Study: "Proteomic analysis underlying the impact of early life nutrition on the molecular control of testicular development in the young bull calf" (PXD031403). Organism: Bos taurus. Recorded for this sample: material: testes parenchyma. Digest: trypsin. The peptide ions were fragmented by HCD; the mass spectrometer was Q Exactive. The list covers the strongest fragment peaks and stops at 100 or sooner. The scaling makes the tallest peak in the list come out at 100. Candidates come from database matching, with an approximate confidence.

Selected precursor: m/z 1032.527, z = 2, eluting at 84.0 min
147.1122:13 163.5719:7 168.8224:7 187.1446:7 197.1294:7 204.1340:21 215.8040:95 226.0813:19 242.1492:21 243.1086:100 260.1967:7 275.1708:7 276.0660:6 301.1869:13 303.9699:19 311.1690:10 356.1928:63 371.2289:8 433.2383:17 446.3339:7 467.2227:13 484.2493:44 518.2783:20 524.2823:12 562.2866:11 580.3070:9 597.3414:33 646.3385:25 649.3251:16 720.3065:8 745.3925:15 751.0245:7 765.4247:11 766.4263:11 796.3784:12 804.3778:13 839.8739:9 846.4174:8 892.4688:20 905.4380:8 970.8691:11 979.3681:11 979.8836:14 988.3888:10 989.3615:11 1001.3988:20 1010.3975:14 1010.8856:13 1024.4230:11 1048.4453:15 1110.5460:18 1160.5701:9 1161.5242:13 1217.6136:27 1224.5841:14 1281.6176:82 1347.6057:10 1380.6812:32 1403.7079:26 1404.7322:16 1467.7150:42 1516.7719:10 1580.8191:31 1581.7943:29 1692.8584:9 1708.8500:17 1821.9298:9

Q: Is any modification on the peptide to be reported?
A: Yes, oxidation on M11.

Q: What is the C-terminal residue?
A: The residue is lysine (K).

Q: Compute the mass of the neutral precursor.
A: The m/z less the proton mass (1.00728), all multiplied by 2, is 2063.039 Da.

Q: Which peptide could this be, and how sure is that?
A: NQLQLSVGNAM(ox)FVQEELK
Est. probability: 99%
Runners-up: nothing close

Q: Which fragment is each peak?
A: 147.1122 y1, 226.0813 b2-NH3, 242.1492 QL internal, 243.1086 b2, 260.1967 y2, 356.1928 b3, 371.2289 y3-H2O, 467.2227 b4-NH3, 484.2493 b4, 518.2783 y4, 580.3070 b5-NH3, 597.3414 b5, 646.3385 y5, 765.4247 b7-H2O, 846.4174 y15-NH3++, 892.4688 y7, 1110.5460 y9, 1217.6136 y11-CH4SO, 1224.5841 y10, 1281.6176 y11, 1380.6812 y12, 1403.7079 y13-CH4SO, 1467.7150 y13, 1580.8191 y14, 1708.8500 y15, 1821.9298 y16

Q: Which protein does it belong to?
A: Serpin A3-1 (SERPINA3-1, Q9TTE1), residues 125 to 142; number of other genes with the same peptide: 5.

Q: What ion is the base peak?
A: The signal at m/z 243.1086 corresponds to b2, namely the first 2 residues (NQ), charge 1+.

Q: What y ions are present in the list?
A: y1, y2, y4, y5, y7, y9, y10, y11, y12, y13, y14, y15 and y16.